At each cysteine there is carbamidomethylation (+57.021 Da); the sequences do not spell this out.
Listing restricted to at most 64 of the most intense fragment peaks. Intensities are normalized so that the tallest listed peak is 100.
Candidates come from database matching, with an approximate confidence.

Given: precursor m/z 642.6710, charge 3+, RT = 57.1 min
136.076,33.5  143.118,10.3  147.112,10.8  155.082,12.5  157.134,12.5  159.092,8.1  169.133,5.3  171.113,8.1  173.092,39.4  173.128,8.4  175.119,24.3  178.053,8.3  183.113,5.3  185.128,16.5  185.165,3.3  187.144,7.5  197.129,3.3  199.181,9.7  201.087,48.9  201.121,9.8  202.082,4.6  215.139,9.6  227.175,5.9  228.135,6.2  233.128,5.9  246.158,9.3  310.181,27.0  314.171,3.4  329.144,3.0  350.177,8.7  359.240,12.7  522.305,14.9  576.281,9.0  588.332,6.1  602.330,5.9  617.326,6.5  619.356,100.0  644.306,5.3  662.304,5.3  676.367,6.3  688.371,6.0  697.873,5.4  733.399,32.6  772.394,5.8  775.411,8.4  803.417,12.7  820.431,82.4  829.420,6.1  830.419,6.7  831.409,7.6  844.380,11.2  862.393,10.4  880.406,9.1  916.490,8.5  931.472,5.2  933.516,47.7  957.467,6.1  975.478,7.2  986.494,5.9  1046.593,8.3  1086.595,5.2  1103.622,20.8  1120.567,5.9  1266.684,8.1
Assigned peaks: {"175.119": "y1", "246.158": "y2", "359.240": "y3", "522.305": "y4", "619.356": "y5", "310.181": "y5^2+", "733.399": "y6", "820.431": "y7", "933.516": "y8", "1046.593": "y9", "1103.622": "y10", "1266.684": "y11", "201.087": "b2", "314.171": "b3", "880.406": "b9", "602.330": "y5-17", "916.490": "y8-17", "1086.595": "y10-17", "862.393": "b9-18", "975.478": "b10-18", "173.092": "a2", "143.118": "int LG-28", "157.134": "int LA-28", "171.113": "int LG", "173.128": "int LS-28", "183.113": "int LS-18", "185.128": "int LA", "199.181": "int IL-28", "201.121": "int LS", "202.082": "int SN", "227.175": "int IL", "136.076": "imm. Y"}
Proposed peptide: AELGSTTYGILSNPYLAR (very strong)
Monoisotopic mass: 1924.9894 Da
Intensity explained: 74%
Bond coverage: 13 of 17
Protein match: THAP4-like heme-binding domain-containing protein (FRAAL3254, Q0RKQ7)
Location: 144-161
Taxon: Frankia alni
Measured neutral mass: 1924.991 Da
Order taken from the database: A1-E2, G4-T7

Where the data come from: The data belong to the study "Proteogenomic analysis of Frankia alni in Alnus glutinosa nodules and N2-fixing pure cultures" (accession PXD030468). Derived from Frankia alni. Proteogenomic comparison of the nitrogen-fixing actinobacterium Frankia alni in symbiosis (Alnus glutinosa root nodules, 21 days after inoculation) with nitrogen-replete pure cultures grown on propionate and ammonium. Proteins were quantified by spectral counting to find those more or less abundant in nodules. Conditions of this sample: strain: ACN14a. Digestion of the proteins employed trypsin. MS instrument: Q Exactive HF.